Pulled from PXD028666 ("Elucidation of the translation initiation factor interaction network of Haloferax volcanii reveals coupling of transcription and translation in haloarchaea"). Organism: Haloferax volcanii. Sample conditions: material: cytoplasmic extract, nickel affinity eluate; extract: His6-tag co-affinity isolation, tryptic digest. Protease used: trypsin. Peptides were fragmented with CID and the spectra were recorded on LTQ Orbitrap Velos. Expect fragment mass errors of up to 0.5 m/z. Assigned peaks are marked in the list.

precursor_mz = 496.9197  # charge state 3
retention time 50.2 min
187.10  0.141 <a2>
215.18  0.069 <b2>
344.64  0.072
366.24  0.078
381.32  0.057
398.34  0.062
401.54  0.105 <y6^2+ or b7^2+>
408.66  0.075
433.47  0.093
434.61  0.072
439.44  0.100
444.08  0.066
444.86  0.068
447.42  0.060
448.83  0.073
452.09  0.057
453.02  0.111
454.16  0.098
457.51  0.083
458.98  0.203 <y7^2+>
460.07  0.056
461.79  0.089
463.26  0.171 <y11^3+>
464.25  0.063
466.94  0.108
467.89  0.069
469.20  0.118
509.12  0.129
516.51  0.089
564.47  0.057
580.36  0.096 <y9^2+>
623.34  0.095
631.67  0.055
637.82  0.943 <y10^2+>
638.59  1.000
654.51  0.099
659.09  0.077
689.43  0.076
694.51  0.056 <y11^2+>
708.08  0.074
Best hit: TLDENDLPPRYR
Certainty: 0.99
PTMs: none | Calculated mass: 1487.7369 Da | Precursor mass error: +0.3 ppm | Explained intensity: 34% | Observed mass: 1487.737 Da | Order not fixed by the main ion series: E4-N5, D6-R12